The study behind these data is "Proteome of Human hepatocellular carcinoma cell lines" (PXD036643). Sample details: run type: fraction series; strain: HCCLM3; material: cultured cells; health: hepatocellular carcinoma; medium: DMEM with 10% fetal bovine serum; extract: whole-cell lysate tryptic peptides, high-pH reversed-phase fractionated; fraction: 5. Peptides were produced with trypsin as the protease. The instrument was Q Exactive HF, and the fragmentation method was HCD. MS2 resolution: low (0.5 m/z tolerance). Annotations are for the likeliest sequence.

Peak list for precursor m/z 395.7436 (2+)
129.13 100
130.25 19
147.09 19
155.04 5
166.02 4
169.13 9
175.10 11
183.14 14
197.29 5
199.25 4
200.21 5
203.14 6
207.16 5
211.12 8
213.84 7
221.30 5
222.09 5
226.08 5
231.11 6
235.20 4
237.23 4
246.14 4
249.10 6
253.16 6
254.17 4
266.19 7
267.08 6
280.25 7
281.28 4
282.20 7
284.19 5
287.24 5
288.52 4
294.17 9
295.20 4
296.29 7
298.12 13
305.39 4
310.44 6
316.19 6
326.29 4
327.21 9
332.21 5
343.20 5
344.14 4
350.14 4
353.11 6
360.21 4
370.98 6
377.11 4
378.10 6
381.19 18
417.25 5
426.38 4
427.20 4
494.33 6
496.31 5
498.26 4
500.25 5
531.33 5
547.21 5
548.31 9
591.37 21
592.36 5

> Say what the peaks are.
[(147.09, "y1"), (294.17, "y2"), (381.19, "y3"), (494.33, "y4"), (591.37, "y5"), (200.21, "b2"), (129.13, "y1-H2O"), (183.14, "b2-NH3"), (280.25, "b3-NH3"), (592.36, "y5 M+1")]

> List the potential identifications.
KAPISFK - 0.98